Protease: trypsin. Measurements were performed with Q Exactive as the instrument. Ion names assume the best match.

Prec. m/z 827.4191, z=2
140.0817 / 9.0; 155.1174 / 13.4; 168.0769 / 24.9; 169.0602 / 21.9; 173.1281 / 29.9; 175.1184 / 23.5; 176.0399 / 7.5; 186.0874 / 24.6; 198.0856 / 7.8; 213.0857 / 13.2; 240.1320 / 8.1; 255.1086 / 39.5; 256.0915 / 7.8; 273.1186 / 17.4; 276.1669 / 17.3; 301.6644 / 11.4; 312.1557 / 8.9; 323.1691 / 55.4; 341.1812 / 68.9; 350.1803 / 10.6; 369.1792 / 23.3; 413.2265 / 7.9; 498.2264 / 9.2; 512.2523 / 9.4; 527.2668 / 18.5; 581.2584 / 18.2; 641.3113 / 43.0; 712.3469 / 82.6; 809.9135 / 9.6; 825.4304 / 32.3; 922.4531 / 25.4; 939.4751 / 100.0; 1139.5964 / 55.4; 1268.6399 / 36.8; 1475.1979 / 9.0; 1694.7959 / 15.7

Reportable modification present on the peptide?
None to report.

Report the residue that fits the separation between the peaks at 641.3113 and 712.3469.
The observed gap, 71.0356, agrees with the residue mass of alanine (A), 71.0371.

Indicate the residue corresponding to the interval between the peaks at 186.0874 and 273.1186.
The observed gap, 87.0312, agrees with the residue mass of serine (S), 87.0320.

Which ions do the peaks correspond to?
175.1184,y1+ +R
276.1669,y2+ +T
413.2265,y3+ +H
527.2668,y4+ +N
641.3113,y5+ +N
712.3469,y6+ +A
825.4304,y7+ +L
939.4751,y8+ +N
1139.5964,y10+ +TV
1268.6399,y11+ +E
186.0874,b2+ +QG
273.1186,b3+ +S
922.4531,y8-NH3+
168.0769,b2-H2O+
169.0602,b2-NH3+
255.1086,b3-H2O+
256.0915,b3-NH3+
369.1792,b4-NH3+
498.2264,b5-NH3+

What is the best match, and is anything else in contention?
QGSIETVNLANNHTR
Match confidence: 99%